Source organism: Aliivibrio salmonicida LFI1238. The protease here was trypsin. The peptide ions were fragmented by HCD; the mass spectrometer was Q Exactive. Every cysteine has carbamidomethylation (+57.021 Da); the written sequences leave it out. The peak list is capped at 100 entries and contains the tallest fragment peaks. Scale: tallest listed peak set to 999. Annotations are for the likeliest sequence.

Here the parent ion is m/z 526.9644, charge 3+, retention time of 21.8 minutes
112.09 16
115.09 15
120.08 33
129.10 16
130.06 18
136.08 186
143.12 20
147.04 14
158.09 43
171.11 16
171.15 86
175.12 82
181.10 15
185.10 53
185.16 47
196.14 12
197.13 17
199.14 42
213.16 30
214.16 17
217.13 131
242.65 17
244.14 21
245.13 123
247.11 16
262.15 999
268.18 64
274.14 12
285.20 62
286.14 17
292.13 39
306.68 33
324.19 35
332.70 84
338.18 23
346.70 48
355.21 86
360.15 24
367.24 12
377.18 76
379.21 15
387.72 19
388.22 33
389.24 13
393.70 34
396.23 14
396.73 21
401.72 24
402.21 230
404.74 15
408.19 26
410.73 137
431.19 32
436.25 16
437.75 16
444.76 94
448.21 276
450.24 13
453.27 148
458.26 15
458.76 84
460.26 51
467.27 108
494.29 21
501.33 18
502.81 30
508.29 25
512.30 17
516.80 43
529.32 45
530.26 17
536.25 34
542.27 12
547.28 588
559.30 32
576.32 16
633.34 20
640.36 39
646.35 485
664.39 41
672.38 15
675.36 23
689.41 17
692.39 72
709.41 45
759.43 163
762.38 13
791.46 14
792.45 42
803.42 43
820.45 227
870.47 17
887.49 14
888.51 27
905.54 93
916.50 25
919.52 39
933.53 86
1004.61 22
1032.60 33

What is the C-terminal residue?
Residue: arginine (R).

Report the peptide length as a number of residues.
13 residues.

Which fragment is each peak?
y1 (175.12), y2 (262.15), y3 (377.18), y4 (448.21), y5 (547.28), y5++ (274.14), y6 (646.35), y7 (759.43), y8 (887.49), b2 (285.20), b4 (529.32), b5 (692.39), b5++ (346.70), b6 (820.45), b6++ (410.73), b7 (933.53), b7++ (467.27), b8 (1032.60), b8++ (516.80), y1-NH3 (158.09), y2-H2O (244.14), y2-NH3 (245.13), y3-NH3 (360.15), y4-NH3 (431.19), y5-NH3 (530.26), y8-NH3 (870.47), b2-NH3 (268.18), b4-NH3 (512.30), b5-NH3 (675.36), b5-NH3++ (338.18), b6-NH3 (803.42), b6-H2O++ (401.72), b6-NH3++ (402.21), b7-NH3 (916.50), b7-H2O++ (458.26), b7-NH3++ (458.76), b8-NH3++ (508.29), a4 (501.33), a5 (664.39), a6 (792.45), a7 (905.54), a8 (1004.61), VA-CO internal (143.12), VA internal (171.11), VV-CO internal (171.15), IV-CO internal (185.16), VV internal (199.14), IV internal (213.16), VAD internal (286.14), YQ internal (292.13), PFY internal (408.19), PFYQ internal (536.25), imm R-NH3 (112.09), imm F (120.08), imm Y (136.08)

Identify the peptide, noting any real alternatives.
{"KRPFYQIVVADSR": "99%"}

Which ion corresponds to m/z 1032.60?
The m/z 1032.60 peak is b8, meaning the first 8 residues (KRPFYQIV), charge 1+.